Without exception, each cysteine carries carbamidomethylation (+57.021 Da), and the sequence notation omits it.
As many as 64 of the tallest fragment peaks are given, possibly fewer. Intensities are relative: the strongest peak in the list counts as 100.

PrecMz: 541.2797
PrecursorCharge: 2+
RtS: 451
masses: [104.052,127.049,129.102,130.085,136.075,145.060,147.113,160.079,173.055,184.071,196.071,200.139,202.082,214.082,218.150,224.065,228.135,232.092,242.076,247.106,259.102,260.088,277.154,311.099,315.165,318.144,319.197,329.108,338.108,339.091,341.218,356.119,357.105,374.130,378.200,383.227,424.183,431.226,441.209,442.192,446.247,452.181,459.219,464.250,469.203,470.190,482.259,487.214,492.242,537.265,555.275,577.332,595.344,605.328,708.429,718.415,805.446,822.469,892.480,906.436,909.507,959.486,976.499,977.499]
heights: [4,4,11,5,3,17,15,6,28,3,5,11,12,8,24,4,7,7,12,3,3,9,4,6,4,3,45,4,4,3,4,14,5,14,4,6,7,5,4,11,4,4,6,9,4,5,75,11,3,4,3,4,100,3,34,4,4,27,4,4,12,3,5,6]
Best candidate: DGSNIIYTAK 99%
Cleavages seen: 8 of 9; Precursor neutral mass: 1080.545 Da; Order not fixed by the main ion series: D1-G2
Peak identities: 129.102 y1-H2O, 130.085 y1-NH3, 136.075 imm Y, 145.060 a2, 147.113 y1, 173.055 b2, 184.071 internal SN-H2O, 200.139 y2-H2O, 202.082 internal SN, 218.150 y2, 228.135 internal NI, 232.092 a3, 242.076 b3-H2O, 259.102 internal GSN, 260.088 b3, 277.154 internal IY, 315.165 internal SNI, 319.197 y3, 341.218 internal NII, 356.119 b4-H2O, 357.105 b4-NH3, 374.130 b4, 378.200 internal IYT, 446.247 y8-H2O²⁺, 459.219 a5, 464.250 y4-H2O, 469.203 b5-H2O, 470.190 b5-NH3, 482.259 y4, 487.214 b5, 577.332 y5-H2O, 595.344 y5, 708.429 y6, 805.446 y7-NH3, 822.469 y7, 892.480 y8-NH3, 909.507 y8

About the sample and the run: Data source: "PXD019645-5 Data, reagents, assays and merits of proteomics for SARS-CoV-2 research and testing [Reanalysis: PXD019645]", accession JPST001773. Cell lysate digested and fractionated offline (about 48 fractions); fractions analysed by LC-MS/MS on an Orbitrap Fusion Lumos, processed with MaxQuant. The digesting enzyme was trypsin. Instrument: Orbitrap Fusion Lumos.